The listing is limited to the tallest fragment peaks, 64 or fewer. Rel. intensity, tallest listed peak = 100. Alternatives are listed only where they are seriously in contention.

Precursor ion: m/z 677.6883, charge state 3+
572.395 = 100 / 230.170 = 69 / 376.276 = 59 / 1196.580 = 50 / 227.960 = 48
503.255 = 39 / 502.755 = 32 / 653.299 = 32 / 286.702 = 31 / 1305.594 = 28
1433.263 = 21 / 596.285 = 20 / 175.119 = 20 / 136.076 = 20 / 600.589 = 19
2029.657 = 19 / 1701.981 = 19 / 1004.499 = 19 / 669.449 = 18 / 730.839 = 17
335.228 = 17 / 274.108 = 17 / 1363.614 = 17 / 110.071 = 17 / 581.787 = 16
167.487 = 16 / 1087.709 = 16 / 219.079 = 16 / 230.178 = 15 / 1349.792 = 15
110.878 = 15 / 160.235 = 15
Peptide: [TMT6plex]-RPEYGGDGEDGPPVK[TMT6plex]
Confidence: 0.90
Elemental formula: C83[13C]8H141N21[15N]2O29 | Backbone bonds with an ion: 5 of 14 | From protein: RNA helicase (Rs1, Q7JQN4) | Protein positions: 626-640 | Measured neutral mass: 2030.043 Da | Order not fixed by the main ion series: R1-D7, G8-D10, P13-V14
What each peak is: 136.076 imm(Y), 230.170 whole tag, 286.702 y3^2+, 335.228 y4^2+, 376.276 y1, 502.755 b7^2+, 503.255 b7^2+ 13C, 572.395 y3, 653.299 b10^2+, 669.449 y4, 1004.499 b7, 1305.594 b10

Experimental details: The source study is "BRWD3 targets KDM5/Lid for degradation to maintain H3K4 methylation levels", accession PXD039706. Sample source (organism): Drosophila melanogaster. Proteins were subjected to digestion with trypsin. Instrument and fragmentation method: Orbitrap Fusion, HCD.